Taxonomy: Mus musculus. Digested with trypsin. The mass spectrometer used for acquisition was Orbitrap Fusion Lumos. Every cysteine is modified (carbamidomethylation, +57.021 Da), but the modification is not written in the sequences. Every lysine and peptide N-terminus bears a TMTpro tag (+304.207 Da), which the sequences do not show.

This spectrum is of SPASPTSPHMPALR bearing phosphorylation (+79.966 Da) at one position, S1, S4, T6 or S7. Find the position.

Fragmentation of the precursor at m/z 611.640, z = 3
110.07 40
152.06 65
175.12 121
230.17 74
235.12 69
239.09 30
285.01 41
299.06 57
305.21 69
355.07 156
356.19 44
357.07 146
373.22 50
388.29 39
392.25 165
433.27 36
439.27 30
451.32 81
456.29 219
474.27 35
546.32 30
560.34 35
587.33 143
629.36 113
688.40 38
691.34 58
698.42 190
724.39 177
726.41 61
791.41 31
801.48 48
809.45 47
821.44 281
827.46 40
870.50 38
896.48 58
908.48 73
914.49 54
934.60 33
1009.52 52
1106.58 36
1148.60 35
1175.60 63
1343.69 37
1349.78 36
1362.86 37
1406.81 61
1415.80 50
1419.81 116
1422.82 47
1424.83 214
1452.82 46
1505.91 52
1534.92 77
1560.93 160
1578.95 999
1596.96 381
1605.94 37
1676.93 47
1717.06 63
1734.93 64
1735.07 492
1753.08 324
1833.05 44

The modification sits at S4, so the peptide is SPAS[+79.9663]PTSPHMPALR. The site that agrees with y9 at 1009.52 and y10 at 1106.58 is S4 and not T6. b1 at 392.25 and b3 at 560.34 can be explained by S4 but not by S1. Supporting ion data: y8 at 908.48, y9 at 1009.52 and y10 at 1106.58. Fit: S4, not S7.

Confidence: 0.99
Ions assigned:
821.44,y7
456.29,y4
724.39,y6
392.25,b1
587.33,y5
175.12,y1
629.36,b4-98
908.48,y8
305.21,tag ion
1175.60,y11-98
726.41,b5-98
914.49,b7-98
1009.52,y9
827.46,b6-98
110.07,imm. H
1343.69,y13-98
1106.58,y10
560.34,b3
1148.60,b9-98
439.27,y4-17